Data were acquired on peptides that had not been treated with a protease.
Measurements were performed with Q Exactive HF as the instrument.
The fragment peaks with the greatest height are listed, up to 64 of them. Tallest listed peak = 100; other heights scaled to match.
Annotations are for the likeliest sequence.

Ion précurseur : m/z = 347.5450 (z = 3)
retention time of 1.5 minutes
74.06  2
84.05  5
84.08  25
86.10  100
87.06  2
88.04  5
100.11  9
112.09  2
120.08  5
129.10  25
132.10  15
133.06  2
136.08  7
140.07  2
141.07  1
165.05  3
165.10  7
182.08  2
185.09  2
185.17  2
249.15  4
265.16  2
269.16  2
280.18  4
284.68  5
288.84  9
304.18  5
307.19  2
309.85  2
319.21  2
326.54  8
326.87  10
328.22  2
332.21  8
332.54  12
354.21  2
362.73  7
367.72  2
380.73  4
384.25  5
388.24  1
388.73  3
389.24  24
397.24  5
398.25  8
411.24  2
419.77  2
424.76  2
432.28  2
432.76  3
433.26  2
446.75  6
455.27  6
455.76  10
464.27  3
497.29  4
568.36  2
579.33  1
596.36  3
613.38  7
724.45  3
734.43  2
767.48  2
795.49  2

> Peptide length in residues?
Peptide length = 9 residues.

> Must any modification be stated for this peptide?
Yes. Modification entry: cyclisation to pyroglutamate on the N-terminus.

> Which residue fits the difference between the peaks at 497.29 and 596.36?
Measured gap 99.07 versus residue mass 99.07: a match to valine (V).

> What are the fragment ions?
imm(T): 74.06
a1: 84.05
imm(K-NH3): 84.08
imm(L/I): 86.10
imm(N): 87.06
imm(R-NH3): 112.09
y1: 132.10
a2: 185.09
b4²⁺: 249.15
b6-NH3²⁺: 354.21
b6²⁺: 362.73
b7-H2O²⁺: 389.24
b7²⁺: 398.25
b8-NH3²⁺: 446.75
b8²⁺: 455.27
b4: 497.29
a5: 568.36
b5-NH3: 579.33
b5: 596.36
b6: 724.45
b7: 795.49

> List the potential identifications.
(pyro)-QTKRVKANL (prob. 0.98)

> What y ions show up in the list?
y1.

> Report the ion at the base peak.
That peak, m/z 86.10, is imm(L/I): the immonium ion of leucine or isoleucine.

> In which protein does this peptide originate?
Myosin-9 (MYH9, P35579), residues 1207 to 1215.